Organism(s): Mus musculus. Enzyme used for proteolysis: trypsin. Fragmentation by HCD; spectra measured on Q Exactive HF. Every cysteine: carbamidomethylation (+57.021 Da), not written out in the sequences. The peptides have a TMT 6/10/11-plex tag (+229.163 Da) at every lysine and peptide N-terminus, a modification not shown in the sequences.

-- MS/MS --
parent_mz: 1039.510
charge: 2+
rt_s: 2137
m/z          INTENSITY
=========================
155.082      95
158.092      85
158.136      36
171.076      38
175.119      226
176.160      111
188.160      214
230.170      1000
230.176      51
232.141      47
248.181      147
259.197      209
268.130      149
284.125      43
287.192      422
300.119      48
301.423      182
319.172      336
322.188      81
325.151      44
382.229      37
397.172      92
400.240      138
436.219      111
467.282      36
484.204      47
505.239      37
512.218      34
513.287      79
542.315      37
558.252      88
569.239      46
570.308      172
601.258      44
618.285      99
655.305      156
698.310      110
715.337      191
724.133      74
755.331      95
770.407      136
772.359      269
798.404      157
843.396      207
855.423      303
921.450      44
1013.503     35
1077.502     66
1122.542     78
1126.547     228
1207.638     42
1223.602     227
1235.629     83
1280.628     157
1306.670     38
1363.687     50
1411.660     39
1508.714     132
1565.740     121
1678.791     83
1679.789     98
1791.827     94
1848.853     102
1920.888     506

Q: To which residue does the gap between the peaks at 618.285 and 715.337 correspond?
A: The gap comes to 97.052. The residue that fits is proline (P), residue mass 97.053.

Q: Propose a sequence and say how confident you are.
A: GP(ox)P(ox)GPMGPP(ox)GLAGPP(ox)GESGR
How sure: high, 90%

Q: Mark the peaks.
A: intact tag = 230.170; b1 = 287.192; y3 = 319.172; b7 = 855.423; y8 = 772.359; y12 = 1126.547; y13 = 1223.602; y1 = 175.119; a1 = 259.197; y9 = 843.396; y7 = 715.337; b4 = 570.308; y14 = 1280.628; b6 = 798.404; internal P(ox)GP = 268.130; b2 = 400.240; a6 = 770.407; y16 = 1508.714; y17 = 1565.740; y7-NH3 = 698.310; y6 = 618.285; y18 isotope = 1679.789; y8-NH3 = 755.331; internal GP = 155.082; y19 = 1791.827; internal PP(ox)GE = 397.172; y1-NH3 = 158.092; y18 = 1678.791; b11 = 1235.629; b3 = 513.287; b10 = 1122.542; b13 = 1363.687; internal P(ox)GE = 300.119; y2 = 232.141; internal PP(ox)GES = 484.204; internal P(ox)P(ox)GPMG = 569.239; y6-NH3 = 601.258; internal GPP(ox)G = 325.151; internal P(ox)P(ox)G = 284.125; a11 = 1207.638; y15 = 1411.660; b12 = 1306.670; internal P(ox)G = 171.076; y5 = 505.239; a4 = 542.315; b2-H2O = 382.229; y11 = 1013.503; internal P(ox)P(ox)GPM = 512.218

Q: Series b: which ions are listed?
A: b1, b2, b3, b4, b6, b7, b10, b11, b12 and b13.